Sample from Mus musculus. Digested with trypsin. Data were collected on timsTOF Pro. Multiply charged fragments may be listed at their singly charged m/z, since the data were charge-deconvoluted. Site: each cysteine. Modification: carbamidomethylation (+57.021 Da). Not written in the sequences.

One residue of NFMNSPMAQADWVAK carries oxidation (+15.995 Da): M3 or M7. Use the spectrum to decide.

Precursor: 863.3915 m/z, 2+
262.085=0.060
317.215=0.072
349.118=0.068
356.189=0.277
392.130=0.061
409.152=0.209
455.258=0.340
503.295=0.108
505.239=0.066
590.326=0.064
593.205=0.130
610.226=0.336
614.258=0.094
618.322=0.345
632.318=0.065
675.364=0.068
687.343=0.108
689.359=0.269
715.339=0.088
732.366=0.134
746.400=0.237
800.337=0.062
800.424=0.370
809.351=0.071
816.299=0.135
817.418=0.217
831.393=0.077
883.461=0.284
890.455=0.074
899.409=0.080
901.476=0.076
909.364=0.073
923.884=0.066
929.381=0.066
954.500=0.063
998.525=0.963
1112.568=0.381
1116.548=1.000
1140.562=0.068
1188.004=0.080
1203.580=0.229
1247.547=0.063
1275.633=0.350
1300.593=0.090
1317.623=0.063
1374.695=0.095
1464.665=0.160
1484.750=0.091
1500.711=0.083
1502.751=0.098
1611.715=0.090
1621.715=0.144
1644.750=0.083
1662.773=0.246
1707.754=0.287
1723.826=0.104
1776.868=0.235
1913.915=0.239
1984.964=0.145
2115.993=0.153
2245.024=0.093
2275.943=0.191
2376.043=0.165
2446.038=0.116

The position is M3, as in NFM(+15.99)NSPMAQADWVAK. The site that agrees with b5 at 610.226, y10 at 1116.548 and y11 at 1203.580 is M3 and not M7.

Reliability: near certain, 99%
Explained peaks: y3 at 317.215, y4 at 503.295, y5 at 618.322, y6 at 689.359, y7 at 817.418, y10 at 1116.548, y11 at 1203.580, y12 at 1317.623, y13 at 1464.665, y14 at 1611.715, b3 at 409.152, b5 at 610.226, b8 at 909.364, y12-NH3 at 1300.593, b3-NH3 at 392.130, b5-NH3 at 593.205, p-CH4SO^2+ at 831.393, M(+15.99)NS internal at 349.118, PMAQAD internal at 614.258